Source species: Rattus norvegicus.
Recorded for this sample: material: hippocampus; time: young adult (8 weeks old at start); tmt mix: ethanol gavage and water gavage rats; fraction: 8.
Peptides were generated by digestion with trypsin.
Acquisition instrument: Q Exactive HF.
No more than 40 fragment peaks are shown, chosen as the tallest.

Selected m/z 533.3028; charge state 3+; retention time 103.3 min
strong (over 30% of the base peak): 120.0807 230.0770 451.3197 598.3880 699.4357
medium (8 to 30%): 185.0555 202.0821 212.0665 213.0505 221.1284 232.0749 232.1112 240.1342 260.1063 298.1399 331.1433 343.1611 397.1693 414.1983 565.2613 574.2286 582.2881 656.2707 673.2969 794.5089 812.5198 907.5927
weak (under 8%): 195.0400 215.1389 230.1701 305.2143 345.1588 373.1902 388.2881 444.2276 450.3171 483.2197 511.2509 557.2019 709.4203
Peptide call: DNIAC[+57.0215]VILTFK[+304.2071]
Estimated probability: 99%
Matched intensity: 85% | Cleavages seen: 9 of 10 | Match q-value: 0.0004 | Neutral mass: 1596.887 Da
Peak labels: {"120.0807": "immonium F", "202.0821": "a2+", "212.0665": "b2-H2O+", "213.0505": "b2-NH3+", "215.1389": "int(LT)", "230.0770": "b2+", "232.0749": "int(AC[+57.0215])", "232.1112": "int(C[+57.0215]V-CO)", "260.1063": "int(C[+57.0215]V)", "305.2143": "whole tag", "331.1433": "int(AC[+57.0215]V)", "343.1611": "b3+", "345.1588": "int(IAC[+57.0215])", "373.1902": "int(C[+57.0215]VI)", "397.1693": "b4-NH3+", "414.1983": "b4+", "444.2276": "int(IAC[+57.0215]V)", "451.3197": "y1+", "557.2019": "b5-NH3+", "574.2286": "b5+", "598.3880": "y2+", "656.2707": "b6-NH3+", "673.2969": "b6+", "699.4357": "y3+", "794.5089": "y4-H2O+", "812.5198": "y4+", "907.5927": "y5-H2O+"}